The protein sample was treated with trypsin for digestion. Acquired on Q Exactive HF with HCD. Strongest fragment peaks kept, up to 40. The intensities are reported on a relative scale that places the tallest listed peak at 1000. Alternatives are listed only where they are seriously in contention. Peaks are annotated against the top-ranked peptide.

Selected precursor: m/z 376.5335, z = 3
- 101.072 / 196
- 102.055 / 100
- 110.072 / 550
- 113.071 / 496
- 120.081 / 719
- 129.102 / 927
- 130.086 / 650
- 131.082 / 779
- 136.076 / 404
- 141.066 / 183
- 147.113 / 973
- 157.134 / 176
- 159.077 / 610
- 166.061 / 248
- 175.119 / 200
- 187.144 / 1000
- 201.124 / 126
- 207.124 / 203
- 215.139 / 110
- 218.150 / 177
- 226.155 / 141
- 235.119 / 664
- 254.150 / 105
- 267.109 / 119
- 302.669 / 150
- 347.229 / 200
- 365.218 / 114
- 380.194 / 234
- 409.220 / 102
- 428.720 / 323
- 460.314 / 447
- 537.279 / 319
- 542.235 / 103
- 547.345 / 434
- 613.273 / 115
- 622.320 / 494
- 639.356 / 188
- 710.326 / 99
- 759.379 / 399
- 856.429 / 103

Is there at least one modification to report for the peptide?
No reportable modification.

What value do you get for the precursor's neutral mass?
(m/z − 1.00728) × 3 = 1126.579 Da.

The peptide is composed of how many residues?
Length: 10 residues.

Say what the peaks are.
- 147.113: y1
- 218.150: y2
- 365.218: y3
- 622.320: y5
- 759.379: y6
- 380.194: y6²⁺
- 856.429: y7
- 428.720: y7²⁺
- 159.077: b2
- 129.102: y1-H2O
- 130.086: y1-NH3
- 201.124: y2-NH3
- 141.066: b2-H2O
- 254.150: b3-H2O
- 131.082: a2
- 187.144: int(TI-CO)
- 207.124: int(PH-CO)
- 215.139: int(TI)
- 235.119: int(PH)
- 267.109: int(HE)
- 542.235: int(HEQF)
- 710.326: int(PHEQFA)
- 101.072: immonium Q
- 102.055: immonium E
- 110.072: immonium H
- 120.081: immonium F

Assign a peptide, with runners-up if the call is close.
GTIPHEQFAK, confident

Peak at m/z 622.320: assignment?
The ion observed at m/z 622.320 is y5. It represents the last 5 residues (EQFAK), charge 1+.

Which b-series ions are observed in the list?
b2.